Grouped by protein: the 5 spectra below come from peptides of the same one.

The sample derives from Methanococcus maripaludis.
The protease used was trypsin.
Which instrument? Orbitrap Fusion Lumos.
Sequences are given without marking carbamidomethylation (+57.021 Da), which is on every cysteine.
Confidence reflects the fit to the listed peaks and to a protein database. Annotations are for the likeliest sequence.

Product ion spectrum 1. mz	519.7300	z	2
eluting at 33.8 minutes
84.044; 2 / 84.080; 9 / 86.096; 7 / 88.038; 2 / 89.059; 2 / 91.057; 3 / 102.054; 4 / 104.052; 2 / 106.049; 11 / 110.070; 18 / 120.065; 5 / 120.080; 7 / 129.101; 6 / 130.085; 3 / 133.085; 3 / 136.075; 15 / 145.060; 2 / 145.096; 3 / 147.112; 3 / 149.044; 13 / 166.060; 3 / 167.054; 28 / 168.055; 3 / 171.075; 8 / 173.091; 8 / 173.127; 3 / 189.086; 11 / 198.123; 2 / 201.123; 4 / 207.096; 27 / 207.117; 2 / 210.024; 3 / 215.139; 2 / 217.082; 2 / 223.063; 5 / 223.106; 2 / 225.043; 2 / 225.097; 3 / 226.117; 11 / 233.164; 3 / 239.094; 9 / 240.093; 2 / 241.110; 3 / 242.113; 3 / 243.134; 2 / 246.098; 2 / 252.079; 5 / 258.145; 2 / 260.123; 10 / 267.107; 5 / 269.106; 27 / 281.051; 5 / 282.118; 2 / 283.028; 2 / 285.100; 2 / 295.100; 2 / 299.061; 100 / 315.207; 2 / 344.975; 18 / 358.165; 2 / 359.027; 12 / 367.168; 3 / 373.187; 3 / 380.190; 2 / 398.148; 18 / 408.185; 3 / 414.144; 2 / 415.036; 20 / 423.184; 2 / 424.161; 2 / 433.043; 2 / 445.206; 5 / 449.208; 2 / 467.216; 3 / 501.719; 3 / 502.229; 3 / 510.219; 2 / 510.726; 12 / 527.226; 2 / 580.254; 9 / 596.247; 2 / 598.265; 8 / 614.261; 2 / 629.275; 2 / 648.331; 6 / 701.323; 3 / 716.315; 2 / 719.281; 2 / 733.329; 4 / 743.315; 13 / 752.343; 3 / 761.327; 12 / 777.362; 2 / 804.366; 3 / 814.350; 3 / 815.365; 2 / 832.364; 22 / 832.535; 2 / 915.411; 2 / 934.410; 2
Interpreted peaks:
- 106.049: y1
- 207.096: y2
- 269.106: b2
- 398.148: b3
- 598.265: b5
- 761.327: b6
- 832.364: b7
- 88.038: y1-H2O
- 189.086: y2-H2O
- 260.123: y3-H2O
- 423.184: y4-H2O
- 510.219: y5-H2O
- 752.343: y7-H2O
- 445.206: y8-H2O(2+)
- 580.254: b5-H2O
- 743.315: b6-H2O
- 814.350: b7-H2O
- 241.110: a2
- 733.329: a6
- 804.366: a7
- 510.726: prec-H2O(2+)
- 380.190: HEL internal
- 84.044: E-H2O immonium
- 86.096: L/I immonium
- 102.054: E immonium
- 104.052: M immonium
- 110.070: H immonium
- 136.075: Y immonium
Sequences that fit:
1) MHELSYATS, high, 99%

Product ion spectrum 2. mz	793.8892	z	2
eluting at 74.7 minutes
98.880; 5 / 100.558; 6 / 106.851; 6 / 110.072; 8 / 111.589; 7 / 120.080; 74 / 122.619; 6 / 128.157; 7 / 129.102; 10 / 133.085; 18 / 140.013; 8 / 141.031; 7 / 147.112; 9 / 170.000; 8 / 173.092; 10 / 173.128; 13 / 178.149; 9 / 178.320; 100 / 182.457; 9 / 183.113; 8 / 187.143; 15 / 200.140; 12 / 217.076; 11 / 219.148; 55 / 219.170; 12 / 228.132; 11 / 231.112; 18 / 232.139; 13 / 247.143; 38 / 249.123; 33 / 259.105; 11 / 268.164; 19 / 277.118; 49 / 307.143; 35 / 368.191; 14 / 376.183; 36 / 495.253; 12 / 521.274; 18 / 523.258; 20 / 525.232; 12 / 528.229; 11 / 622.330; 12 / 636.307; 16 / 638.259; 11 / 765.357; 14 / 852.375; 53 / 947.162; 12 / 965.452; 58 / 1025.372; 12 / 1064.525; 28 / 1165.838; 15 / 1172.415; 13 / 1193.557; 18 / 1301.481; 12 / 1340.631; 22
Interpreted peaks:
- 147.112: y1
- 307.143: y2
- 521.274: y4
- 636.307: y5
- 765.357: y6
- 852.375: y7
- 965.452: y8
- 1064.525: y9
- 1193.557: y10
- 1340.631: y11
- 247.143: b2
- 523.258: b4
- 622.330: b5
- 129.102: y1-H2O
- 219.148: a2
- 249.123: FE-CO internal
- 259.105: FE-H2O internal
- 277.118: FE internal
- 376.183: VFE internal
- 120.080: F immonium
Sequences that fit:
1) FVFEVISEDTICK, high, 99%

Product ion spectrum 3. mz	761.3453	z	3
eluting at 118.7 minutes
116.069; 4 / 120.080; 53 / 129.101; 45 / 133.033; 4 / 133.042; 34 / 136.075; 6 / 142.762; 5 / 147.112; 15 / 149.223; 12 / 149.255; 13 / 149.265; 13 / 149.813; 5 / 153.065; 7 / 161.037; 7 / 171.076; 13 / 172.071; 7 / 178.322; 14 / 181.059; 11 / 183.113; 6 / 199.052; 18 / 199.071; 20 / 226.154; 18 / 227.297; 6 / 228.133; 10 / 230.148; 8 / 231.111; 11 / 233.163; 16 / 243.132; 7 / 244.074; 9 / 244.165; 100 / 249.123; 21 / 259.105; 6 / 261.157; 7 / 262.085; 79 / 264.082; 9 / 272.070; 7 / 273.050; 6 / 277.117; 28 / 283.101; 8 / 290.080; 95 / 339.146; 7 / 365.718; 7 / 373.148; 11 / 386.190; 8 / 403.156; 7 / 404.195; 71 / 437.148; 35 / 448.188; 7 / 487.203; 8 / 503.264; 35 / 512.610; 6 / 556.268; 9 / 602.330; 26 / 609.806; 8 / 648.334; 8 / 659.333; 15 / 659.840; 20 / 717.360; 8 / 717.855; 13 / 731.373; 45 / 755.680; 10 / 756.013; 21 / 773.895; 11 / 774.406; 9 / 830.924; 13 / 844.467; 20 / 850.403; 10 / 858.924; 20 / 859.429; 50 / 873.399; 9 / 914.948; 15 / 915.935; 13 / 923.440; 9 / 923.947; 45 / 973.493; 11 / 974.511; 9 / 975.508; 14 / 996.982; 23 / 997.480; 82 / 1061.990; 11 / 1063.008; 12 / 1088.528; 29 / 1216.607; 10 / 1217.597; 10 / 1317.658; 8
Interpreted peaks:
- 147.112: y1
- 244.165: y2
- 404.195: y3
- 503.264: y4
- 602.330: y5
- 731.373: y6
- 973.493: y8
- 1088.528: y9
- 1317.658: y11
- 659.333: y11(2+)
- 858.924: y15(2+)
- 923.440: y16(2+)
- 996.982: y17(2+)
- 290.080: b2
- 437.148: b3
- 129.101: y1-H2O
- 226.154: y2-H2O
- 850.403: y15-NH3(2+)
- 272.070: b2-H2O
- 133.042: a1
- 262.085: a2
- 172.071: GN internal
- 228.133: NL internal
- 230.148: TK internal
- 243.132: EL internal
- 249.123: EF-CO internal
- 259.105: EF-H2O internal
- 277.117: EF internal
- 487.203: DELE internal
- 120.080: F immonium
- 659.840: y11(2+) iso1
Sequences that fit:
1) CEFEGNLDTKDELEVVCPK, high, 99%

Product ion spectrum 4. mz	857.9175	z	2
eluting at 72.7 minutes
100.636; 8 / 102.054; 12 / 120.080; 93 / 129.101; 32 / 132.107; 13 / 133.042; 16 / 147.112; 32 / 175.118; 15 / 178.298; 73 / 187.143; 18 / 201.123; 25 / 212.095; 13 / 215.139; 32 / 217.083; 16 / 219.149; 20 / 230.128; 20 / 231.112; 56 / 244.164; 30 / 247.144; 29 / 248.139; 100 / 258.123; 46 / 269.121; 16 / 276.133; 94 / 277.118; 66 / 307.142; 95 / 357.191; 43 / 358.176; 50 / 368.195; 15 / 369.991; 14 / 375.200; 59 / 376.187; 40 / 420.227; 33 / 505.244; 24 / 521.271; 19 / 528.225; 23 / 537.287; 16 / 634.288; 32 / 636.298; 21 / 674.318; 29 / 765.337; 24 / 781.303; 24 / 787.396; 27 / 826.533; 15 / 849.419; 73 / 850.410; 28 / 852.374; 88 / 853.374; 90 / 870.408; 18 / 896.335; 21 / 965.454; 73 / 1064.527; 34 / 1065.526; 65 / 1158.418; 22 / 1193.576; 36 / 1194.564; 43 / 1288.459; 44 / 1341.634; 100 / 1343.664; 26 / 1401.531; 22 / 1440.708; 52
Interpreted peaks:
- 147.112: y1
- 307.142: y2
- 420.227: y3
- 521.271: y4
- 636.298: y5
- 765.337: y6
- 852.374: y7
- 965.454: y8
- 1064.527: y9
- 1193.576: y10
- 276.133: b2
- 375.200: b3
- 1194.564: b10
- 129.101: y1-H2O
- 258.123: b2-H2O
- 357.191: b3-H2O
- 358.176: b3-NH3
- 505.244: b4-NH3
- 634.288: b5-NH3
- 248.139: a2
- 187.143: TI-CO internal
- 201.123: IS internal
- 215.139: TI internal
- 217.083: SE internal
- 219.149: FV-CO internal
- 247.144: FV internal
- 277.118: FE internal
- 376.187: VFE internal
- 102.054: E immonium
- 120.080: F immonium
- 133.042: C(cam) immonium
- 853.374: y7 iso1
Sequences that fit:
1) QFVFEVISEDTICK, high, 99%

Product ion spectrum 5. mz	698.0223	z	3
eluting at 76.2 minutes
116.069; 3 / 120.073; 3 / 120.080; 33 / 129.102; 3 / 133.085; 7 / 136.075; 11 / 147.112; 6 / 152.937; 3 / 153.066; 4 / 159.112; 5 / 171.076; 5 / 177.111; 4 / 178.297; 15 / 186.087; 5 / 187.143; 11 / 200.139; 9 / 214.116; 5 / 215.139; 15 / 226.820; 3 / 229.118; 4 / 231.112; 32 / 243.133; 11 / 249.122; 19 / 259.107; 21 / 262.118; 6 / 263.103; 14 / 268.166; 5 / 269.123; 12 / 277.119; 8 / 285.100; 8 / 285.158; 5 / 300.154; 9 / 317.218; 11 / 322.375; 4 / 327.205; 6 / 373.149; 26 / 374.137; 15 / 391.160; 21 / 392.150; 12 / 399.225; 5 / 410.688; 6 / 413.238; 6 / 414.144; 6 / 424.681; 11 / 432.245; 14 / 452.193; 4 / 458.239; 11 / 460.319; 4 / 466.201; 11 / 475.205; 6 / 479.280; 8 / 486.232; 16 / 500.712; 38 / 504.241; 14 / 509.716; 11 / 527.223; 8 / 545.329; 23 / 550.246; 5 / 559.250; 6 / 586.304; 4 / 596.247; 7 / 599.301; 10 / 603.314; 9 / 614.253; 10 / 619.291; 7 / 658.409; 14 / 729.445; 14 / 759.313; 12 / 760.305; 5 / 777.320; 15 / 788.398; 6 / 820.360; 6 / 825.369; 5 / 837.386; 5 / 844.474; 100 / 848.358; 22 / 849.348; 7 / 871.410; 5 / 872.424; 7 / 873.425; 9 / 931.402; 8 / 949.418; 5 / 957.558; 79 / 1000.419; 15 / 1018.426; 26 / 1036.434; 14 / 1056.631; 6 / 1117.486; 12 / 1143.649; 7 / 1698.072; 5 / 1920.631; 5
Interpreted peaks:
- 147.112: y1
- 317.218: y3
- 159.112: y3(2+)
- 432.245: y4
- 545.329: y5
- 658.409: y6
- 729.445: y7
- 844.474: y8
- 957.558: y9
- 479.280: y9(2+)
- 1056.631: y10
- 1143.649: y11
- 285.100: b2
- 414.144: b3
- 527.223: b4
- 614.253: b5
- 777.320: b6
- 848.358: b7
- 424.681: b7(2+)
- 949.418: b8
- 475.205: b8(2+)
- 1036.434: b9
- 129.102: y1-H2O
- 596.247: b5-H2O
- 759.313: b6-H2O
- 931.402: b8-H2O
- 466.201: b8-H2O(2+)
- 1018.426: b9-H2O
- 509.716: b9-H2O(2+)
- 1117.486: b10-H2O
- 559.250: b10-H2O(2+)
- 820.360: a7
- 215.139: EL-CO internal
- 229.118: LN[+0.9840] internal
- 243.133: EL internal
- 300.154: LN[+0.9840]A internal
- 413.238: LN[+0.9840]AI internal
- 136.075: Y immonium
Sequences that fit:
1) M[+15.9949]HELSYATSVLN[+0.9840]AILDAVK, fairly high, 95%

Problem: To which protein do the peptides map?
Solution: Hydrogenase maturation factor HypA (hypA, Q6M0H0).

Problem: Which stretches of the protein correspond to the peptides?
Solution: MHELSYATS (1-9), MHELSYATSVLNAILDAVK (1-19), QFVFEVISEDTICK (50-63), FVFEVISEDTICK (51-63), CEFEGNLDTKDELEVVCPK (81-99).

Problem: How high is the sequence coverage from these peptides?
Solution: Together they cover 52 out of 126 residues (41%).